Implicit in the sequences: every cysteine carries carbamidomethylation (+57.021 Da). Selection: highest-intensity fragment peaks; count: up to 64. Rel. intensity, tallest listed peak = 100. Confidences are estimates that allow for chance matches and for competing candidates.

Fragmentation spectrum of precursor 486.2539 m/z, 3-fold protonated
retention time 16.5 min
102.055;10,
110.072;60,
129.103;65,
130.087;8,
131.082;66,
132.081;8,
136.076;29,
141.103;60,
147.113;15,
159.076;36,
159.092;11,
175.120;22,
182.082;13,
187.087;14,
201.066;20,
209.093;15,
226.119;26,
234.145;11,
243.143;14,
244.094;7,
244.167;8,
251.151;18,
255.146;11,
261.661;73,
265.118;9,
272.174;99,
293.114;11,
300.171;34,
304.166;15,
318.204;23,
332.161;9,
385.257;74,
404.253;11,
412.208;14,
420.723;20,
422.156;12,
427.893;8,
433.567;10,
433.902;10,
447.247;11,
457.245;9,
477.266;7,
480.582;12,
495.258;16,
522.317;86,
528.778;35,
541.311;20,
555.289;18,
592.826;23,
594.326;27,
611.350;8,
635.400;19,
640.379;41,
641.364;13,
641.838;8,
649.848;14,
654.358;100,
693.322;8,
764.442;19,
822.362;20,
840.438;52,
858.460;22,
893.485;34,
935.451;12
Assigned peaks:
175.120	y1 +R
272.174	y2 +P
385.257	y3 +L
522.317	y4 +H
261.661	y4(2+)
635.400	y5 +I
318.204	y5(2+)
764.442	y6 +E
893.485	y7 +E
447.247	y7(2+)
528.778	y8(2+) +Y
592.826	y9(2+) +K
649.848	y10(2+) +N
433.567	y10(3+)
457.245	y11(3+) +A
159.076	b2 +SA
693.322	b6
822.362	b7 +E
935.451	b8 +I
255.146	y2-NH3
131.082	a2
480.582	parent-NH3(3+)
251.151	int IH
265.118	int YE-CO
293.114	int YE
422.156	int YEE
102.055	imm(E)
110.072	imm(H)
136.076	imm(Y)
433.902	y10(3+) iso1
Peptide: SANKYEEIHLPR (99%)
Matched intensity: 54%
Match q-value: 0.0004
Species: Homo sapiens
Observed mass: 1455.740 Da
Stretches of unproven order: none

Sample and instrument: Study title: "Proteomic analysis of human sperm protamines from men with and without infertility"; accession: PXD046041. The sample was taken from Homo sapiens. Sample details: material: sperm; extract: acid-extracted protamines, gel bands of protamine 1 and 2. The digesting enzyme was trypsin. Acquired on Orbitrap Fusion Lumos.